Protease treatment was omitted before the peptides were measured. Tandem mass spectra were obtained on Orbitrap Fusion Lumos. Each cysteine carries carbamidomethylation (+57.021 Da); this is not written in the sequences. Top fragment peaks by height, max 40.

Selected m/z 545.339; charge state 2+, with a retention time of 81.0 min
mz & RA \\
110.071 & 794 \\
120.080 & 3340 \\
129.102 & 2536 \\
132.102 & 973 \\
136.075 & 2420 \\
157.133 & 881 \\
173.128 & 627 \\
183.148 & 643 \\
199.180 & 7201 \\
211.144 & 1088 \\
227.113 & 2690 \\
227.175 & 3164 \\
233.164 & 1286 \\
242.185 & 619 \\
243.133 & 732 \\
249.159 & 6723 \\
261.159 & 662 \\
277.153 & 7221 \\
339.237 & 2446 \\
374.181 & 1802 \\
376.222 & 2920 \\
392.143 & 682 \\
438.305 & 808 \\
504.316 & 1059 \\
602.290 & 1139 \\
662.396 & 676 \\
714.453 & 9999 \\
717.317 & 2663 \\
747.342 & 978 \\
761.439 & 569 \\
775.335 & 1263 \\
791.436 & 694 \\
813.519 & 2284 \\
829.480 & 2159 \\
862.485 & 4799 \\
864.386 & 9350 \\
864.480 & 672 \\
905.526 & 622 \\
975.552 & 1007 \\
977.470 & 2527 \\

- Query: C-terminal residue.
  Leucine or isoleucine, i.e. L/I.

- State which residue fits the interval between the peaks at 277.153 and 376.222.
  The match is valine (V): gap 99.069, residue mass 99.068.

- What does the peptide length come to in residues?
  9 amino acid residues.

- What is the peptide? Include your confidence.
  YLVPLKPFL 99%

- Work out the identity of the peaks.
  714.453 (b6); 277.153 (b2); 249.159 (a2); 120.080 (imm(F)); 376.222 (b3); 339.237 (internal PLK); 136.075 (imm(Y)); 813.519 (y7); 504.316 (y4); 132.102 (y1); 438.305 (internal VPLK); 261.159 (y2-H2O)

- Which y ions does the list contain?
  y1, y4 and y7.

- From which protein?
  Embigin (EMB, Q6PCB8, Homo sapiens), residues 257 to 265.